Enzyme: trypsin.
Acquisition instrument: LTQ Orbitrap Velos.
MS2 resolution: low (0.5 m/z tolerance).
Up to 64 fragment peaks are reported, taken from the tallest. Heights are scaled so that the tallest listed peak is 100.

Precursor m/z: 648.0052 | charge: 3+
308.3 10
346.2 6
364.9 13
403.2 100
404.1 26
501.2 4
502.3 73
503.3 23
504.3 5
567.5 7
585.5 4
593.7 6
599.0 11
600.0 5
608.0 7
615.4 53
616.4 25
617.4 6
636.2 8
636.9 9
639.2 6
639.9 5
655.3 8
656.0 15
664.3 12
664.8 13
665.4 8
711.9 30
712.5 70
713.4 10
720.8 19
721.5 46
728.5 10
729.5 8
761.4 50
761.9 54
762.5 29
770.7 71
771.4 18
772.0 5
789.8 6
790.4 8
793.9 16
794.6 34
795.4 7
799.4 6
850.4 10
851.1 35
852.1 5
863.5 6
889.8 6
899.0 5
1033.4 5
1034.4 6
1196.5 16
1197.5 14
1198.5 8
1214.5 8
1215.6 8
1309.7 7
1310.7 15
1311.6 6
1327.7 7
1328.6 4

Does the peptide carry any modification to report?
No reportable modification.

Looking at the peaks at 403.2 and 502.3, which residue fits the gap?
A gap of 99.1 fits valine (V), residue mass 99.1.

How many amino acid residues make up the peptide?
Its length is 17 residues.

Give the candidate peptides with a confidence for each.
EIIYECDKGYILVGQAK
Posterior probability: 99%

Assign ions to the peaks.
- y4, 403.2
- y5, 502.3
- b13^2, 770.7
- y13^2, 712.5
- y6, 615.4
- b13-H2O^2, 761.4
- y4 isotope, 404.1
- y6 isotope, 616.4
- y5 isotope, 503.3
- b12^2, 720.8
- y14^2, 793.9
- b10-H2O, 1196.5
- b10-H2O isotope, 1197.5
- y7^2, 364.9
- b11^2, 664.8
- y7, 728.5
- y6^2, 308.3
- y15^2, 850.4
- b11-H2O^2, 655.3
- b10, 1214.5
- b14-NH3^2 or b14-H2O^2, 790.4
- b10 isotope, 1215.6
- b10^2, 608.0
- b11, 1327.7
- y15^3, 567.5
- b11-H2O, 1309.7
- b9-NH3, 1034.4
- y3, 346.2
- b9-H2O, 1033.4
- b11 isotope, 1328.6
- b4-H2O, 501.2

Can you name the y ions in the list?
y3, y4, y5, y6, y7, y13, y14 and y15.

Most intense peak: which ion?
The annotation at m/z 403.2 is y4, which stands for the last 4 residues (GQAK), charge 1+.

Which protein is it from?
C4b-binding protein alpha chain (C4BPA, P04003), residues 449 to 465.